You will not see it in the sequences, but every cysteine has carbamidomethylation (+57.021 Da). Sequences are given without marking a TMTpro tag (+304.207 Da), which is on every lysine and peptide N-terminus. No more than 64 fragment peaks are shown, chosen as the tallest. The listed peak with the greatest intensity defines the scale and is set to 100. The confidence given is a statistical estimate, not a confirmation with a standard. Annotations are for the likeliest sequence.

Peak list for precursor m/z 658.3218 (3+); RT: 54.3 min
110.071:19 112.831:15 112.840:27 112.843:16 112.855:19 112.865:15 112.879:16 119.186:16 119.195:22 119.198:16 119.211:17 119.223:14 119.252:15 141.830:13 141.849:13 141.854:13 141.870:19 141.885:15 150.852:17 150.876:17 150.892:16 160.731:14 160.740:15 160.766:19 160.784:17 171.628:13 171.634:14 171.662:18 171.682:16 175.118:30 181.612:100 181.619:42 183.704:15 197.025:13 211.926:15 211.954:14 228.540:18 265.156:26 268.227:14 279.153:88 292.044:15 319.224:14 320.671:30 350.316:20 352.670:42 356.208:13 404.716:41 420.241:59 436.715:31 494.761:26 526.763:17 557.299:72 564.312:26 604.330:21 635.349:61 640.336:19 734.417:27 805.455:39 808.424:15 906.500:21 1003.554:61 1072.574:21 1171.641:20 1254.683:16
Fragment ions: 110.071 -> immonium H | 175.118 -> y1 | 279.153 -> b2++ | 352.670 -> b3++ | 420.241 -> b1 | 436.715 -> b5-H3PO4++ | 557.299 -> b2 | 564.312 -> y4 | 635.349 -> y5 | 640.336 -> b3-CH4SO | 734.417 -> y6 | 805.455 -> y7 | 906.500 -> y8 | 1003.554 -> y9 | 1072.574 -> y10-H3PO4 | 1171.641 -> y11-H3PO4
Call: DHM[+15.9949]VS[+79.9663]PTAVAFLER - secure, 99%
PTMs: oxidation on M3 and phosphorylation on S5; Precursor error: -0.7 ppm; Explained intensity: 40%; Species: Homo sapiens; Measured neutral mass: 1971.944 Da; Order not fixed by the main ion series: V4-S5, F11-E13

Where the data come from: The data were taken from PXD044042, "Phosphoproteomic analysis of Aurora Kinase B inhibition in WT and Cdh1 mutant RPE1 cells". The biological source of the sample is Homo sapiens. The study asks how inhibition of Aurora kinase B with barasertib changes protein phosphorylation in wild-type and Cdh1 mutant RPE1 cells. Conditions were multiplexed with TMT16 labelling, and phosphopeptides were enriched and analysed; both runs hold the pooled labelled mix. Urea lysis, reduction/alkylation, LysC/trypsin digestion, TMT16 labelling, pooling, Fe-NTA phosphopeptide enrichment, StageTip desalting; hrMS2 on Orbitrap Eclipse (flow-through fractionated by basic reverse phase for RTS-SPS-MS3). The sample: strain: RPE1; material: cells; tmt mix: wild type and Cdh1 mutant, barasertib and untreated. Proteins were cut into peptides with trypsin. Instrument: Orbitrap Eclipse, HCD.